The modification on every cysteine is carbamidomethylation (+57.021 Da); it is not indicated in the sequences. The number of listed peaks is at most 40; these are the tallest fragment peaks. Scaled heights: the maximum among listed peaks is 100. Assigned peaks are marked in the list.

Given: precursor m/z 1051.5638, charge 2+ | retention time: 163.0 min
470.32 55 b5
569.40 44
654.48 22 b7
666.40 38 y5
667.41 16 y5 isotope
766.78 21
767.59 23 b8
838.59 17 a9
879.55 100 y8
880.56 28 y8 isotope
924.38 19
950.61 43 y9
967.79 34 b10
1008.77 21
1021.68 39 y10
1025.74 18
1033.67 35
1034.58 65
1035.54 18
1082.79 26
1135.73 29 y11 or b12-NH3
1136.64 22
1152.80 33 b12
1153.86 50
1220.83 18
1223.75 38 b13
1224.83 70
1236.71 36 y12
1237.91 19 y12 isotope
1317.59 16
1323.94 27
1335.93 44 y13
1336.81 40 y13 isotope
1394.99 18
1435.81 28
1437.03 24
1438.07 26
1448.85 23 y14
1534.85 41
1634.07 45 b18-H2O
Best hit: ALGVEALIVTNAAGGVNTEFR (90%)
Formula: C92H152N26O30; Theoretical neutral mass: 2101.1168 Da; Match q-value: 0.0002; Protein's organism: Bacillus subtilis; Neutral mass: 2101.113 Da

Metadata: In terms of species, the sample is from Bacillus subtilis subsp. subtilis str. 168. Sample details: strain: 168 trp+; material: cells; extract: trypsin digest; method: LTQ Orbitrap Elite, CID. The peptides come from proteins digested with trypsin. Ions fragmented via CID. Fragment tolerance: 0.5 m/z.